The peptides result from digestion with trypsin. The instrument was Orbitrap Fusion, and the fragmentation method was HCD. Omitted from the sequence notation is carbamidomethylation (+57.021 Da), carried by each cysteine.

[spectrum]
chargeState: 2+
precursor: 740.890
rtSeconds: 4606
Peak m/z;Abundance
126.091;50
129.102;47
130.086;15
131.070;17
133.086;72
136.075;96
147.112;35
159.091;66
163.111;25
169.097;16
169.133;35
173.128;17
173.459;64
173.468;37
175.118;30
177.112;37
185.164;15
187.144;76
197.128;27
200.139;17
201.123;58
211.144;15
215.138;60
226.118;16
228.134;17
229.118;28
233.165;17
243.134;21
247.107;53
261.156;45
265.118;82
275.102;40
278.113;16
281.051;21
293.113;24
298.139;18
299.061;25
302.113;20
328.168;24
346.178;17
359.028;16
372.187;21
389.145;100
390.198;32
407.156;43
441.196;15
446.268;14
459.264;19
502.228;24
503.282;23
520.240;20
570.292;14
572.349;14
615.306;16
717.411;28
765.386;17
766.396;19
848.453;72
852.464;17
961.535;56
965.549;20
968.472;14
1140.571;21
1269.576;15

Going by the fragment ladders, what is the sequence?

In neutral form, the 2+ precursor at m/z 740.890 has a mass of 1479.765 Da.

y ions read from the C-terminal end; the starting point is water plus a proton (19.018):
y1 147.112: +128.094 = K
y2 261.156: +114.044 = N
y3 390.198: +129.042 = E
y4 503.282: +113.084 = L/I
y6 717.411: +214.129 = a gap, perhaps L/I + T
y7 848.453: +131.042 = M
y8 961.535: +113.082 = L/I
Delta mass, final y ion to intact peptide (MH+): 519.24 = a stretch that the mass alone does not identify

The b ladder begins at 1.007 (a proton) and is read from the N-terminus:
b2 293.113: +292.106 = a gap, perhaps E + Y
b3 407.156: +114.043 = N
b4 520.240: +113.084 = L/I

From these steps alone: (292.106 Da)NLLM(214.129 Da)LENK. L = Leu or Ile.

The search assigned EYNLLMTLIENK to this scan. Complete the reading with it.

292.106 = EY (calculated 292.106)
214.129 = TL (calculated 214.132)
The peptide's calculated mass is 1479.764 Da.

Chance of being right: 0.99
Fragment matches: 129.102 -> y1-H2O; 130.086 -> y1-NH3; 136.075 -> imm. Y; 147.112 -> y1; 261.156 -> y2; 265.118 -> a2; 275.102 -> b2-H2O; 293.113 -> b2; 328.168 -> int. LMT-H2O; 346.178 -> int. LMT; 372.187 -> y3-H2O; 389.145 -> b3-H2O; 390.198 -> y3; 407.156 -> b3; 459.264 -> int. LLMT; 502.228 -> b4-H2O; 503.282 -> y4; 520.240 -> b4; 615.306 -> b5-H2O; 717.411 -> y6; 848.453 -> y7; 961.535 -> y8